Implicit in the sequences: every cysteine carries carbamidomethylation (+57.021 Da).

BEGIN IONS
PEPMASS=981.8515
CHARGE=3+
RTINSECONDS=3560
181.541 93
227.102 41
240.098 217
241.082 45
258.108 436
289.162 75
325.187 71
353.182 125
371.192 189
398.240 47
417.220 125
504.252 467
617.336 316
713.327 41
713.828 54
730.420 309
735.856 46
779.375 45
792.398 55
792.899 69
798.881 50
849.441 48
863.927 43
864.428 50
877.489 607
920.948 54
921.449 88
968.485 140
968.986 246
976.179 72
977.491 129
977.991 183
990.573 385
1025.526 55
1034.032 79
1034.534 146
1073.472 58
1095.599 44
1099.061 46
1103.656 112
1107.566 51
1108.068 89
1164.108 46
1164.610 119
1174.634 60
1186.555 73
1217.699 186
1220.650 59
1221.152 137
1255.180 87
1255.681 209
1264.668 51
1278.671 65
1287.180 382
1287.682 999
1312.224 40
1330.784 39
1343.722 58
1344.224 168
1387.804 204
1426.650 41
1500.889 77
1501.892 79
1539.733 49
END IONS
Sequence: EQLPESAYM(ox)HQLLGLNLLFLLSQNR (secure)
Molecular formula: C132H211N35O39S; Matched intensity: 90%; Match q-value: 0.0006; From protein: 26S proteasome non-ATPase regulatory subunit 8 (PSMD8, P48556); Protein positions: 180-204; Species: Homo sapiens; Observed mass: 2942.533 Da; Residues the ladder does not order: E1-Q2, P4-L12, N24-R25
Fragment annotation: 227.10 -> internal PE, 240.10 -> b2-H2O, 241.08 -> b2-NH3, 258.11 -> b2, 289.16 -> y2, 353.18 -> b3-H2O, 371.19 -> b3, 398.24 -> internal LGLN, 417.22 -> y3, 504.25 -> y4, 617.34 -> y5, 713.33 -> b12-H2O^2+, 713.83 -> b12-H2O^2+ M+1, 730.42 -> y6, 863.93 -> b15^2+, 864.43 -> b15^2+ M+1, 877.49 -> y7, 920.95 -> b16^2+, 921.45 -> b16^2+ M+1, 968.49 -> b17-H2O^2+, 968.99 -> b17-NH3^2+, 976.18 -> p-NH3^3+, 977.49 -> b17^2+, 977.99 -> b17^2+ M+1, 990.57 -> y8, 1025.53 -> b18-NH3^2+, 1034.03 -> b18^2+, 1034.53 -> b18^2+ M+1, 1099.06 -> b19-NH3^2+, 1103.66 -> y9, 1107.57 -> b19^2+, 1108.07 -> b19^2+ M+1, 1164.11 -> b20^2+, 1164.61 -> b20^2+ M+1, 1217.70 -> y10, 1220.65 -> b21^2+, 1221.15 -> b21^2+ M+1, 1255.18 -> y22-CH4SO^2+, 1255.68 -> y22-CH4SO^2+ M+1, 1278.67 -> y22-NH3^2+, 1287.18 -> y22^2+, 1287.68 -> y22^2+ M+1, 1330.78 -> y11, 1343.72 -> y23^2+, 1344.22 -> y23^2+ M+1, 1387.80 -> y12, 1500.89 -> y13, 1501.89 -> y13 M+1

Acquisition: The sample analysed here came from Homo sapiens. Conditions of this sample: treatment: in situ SDA crosslinking with UV; fraction: SEC fraction 5. Protease: trypsin. The instrument was Orbitrap Eclipse.